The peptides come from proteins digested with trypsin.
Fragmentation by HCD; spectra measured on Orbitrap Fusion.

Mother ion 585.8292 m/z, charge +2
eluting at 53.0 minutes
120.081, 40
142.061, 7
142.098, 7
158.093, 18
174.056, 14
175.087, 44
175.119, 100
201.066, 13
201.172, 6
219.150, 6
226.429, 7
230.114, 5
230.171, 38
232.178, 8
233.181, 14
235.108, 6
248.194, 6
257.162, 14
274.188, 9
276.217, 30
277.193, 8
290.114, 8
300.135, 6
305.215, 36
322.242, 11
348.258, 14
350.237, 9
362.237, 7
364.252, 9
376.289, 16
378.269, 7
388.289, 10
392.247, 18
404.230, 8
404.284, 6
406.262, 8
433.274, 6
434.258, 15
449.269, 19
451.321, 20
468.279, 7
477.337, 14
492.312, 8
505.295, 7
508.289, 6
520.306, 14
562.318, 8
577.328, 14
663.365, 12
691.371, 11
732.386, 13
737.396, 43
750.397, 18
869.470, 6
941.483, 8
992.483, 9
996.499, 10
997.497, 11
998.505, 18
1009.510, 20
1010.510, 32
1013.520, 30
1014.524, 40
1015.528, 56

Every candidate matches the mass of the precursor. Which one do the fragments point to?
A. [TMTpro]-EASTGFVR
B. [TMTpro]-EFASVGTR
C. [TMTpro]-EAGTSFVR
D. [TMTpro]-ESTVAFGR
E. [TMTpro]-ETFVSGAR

C; [TMTpro]-EAGTSFVR.

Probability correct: 99%
Fragment assignments:
120.08 → immonium F
158.09 → y(1)-NH3
175.12 → y(1)
230.11 → int AGT
257.16 → y(2)-NH3
274.19 → y(2)
305.22 → intact tag
404.23 → y(3)-NH3
406.26 → a(1)
434.26 → b(1)
505.30 → b(2)
508.29 → y(4)
562.32 → b(3)
663.37 → b(4)
732.39 → b(5)-H2O
737.40 → y(7)
750.40 → b(5)